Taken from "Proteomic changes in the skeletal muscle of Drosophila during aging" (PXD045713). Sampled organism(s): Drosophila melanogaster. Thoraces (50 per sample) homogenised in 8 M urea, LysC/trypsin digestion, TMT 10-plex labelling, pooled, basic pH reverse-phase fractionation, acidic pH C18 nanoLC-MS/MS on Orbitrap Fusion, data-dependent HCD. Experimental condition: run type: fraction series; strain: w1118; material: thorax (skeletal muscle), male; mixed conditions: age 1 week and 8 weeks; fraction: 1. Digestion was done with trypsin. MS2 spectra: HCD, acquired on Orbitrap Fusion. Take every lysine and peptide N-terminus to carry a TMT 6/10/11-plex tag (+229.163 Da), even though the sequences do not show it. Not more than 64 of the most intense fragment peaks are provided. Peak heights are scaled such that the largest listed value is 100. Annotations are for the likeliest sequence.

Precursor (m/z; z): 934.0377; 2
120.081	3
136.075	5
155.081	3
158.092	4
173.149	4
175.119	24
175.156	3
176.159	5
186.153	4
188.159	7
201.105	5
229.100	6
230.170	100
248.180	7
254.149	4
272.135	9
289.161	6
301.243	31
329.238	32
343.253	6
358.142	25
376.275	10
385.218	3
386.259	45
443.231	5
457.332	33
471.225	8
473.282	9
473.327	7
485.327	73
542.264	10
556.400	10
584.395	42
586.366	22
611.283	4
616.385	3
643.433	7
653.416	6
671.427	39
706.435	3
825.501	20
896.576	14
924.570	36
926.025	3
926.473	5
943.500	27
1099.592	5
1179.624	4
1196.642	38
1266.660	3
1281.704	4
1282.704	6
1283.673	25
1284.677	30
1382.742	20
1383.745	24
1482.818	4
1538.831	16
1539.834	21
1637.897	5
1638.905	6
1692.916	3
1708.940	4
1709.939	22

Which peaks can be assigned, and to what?
m/z 175.119: y1
m/z 289.161: y2
m/z 473.282: y4
m/z 586.366: y5
m/z 943.500: y8
m/z 1099.592: y10
m/z 1196.642: y11
m/z 1283.673: y12
m/z 1382.742: y13
m/z 1538.831: y15
m/z 329.238: b1
m/z 386.259: b2
m/z 485.327: b3
m/z 584.395: b4
m/z 671.427: b5
m/z 825.501: b7
m/z 924.570: b8
m/z 1281.704: b11
m/z 158.092: y1-NH3
m/z 272.135: y2-NH3
m/z 385.218: y3-NH3
m/z 926.473: y8-NH3
m/z 1179.624: y11-NH3
m/z 653.416: b5-H2O
m/z 301.243: a1
m/z 457.332: a3
m/z 556.400: a4
m/z 643.433: a5
m/z 896.576: a8
m/z 155.081: internal PG
m/z 201.105: internal PM-CO
m/z 229.100: internal PM
m/z 254.149: internal PGV
m/z 358.142: internal PME
m/z 471.225: internal PMEI
m/z 542.264: internal PMEIA
m/z 611.283: internal PGVPME
m/z 230.170: cleaved tag
m/z 1282.704: b11 13C
m/z 1284.677: y12 13C
m/z 1383.745: y13 13C
m/z 1539.834: y15 13C

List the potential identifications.
VGVVSPGVPMEIALNR - confident, 99%

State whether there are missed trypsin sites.
Zero missed sites.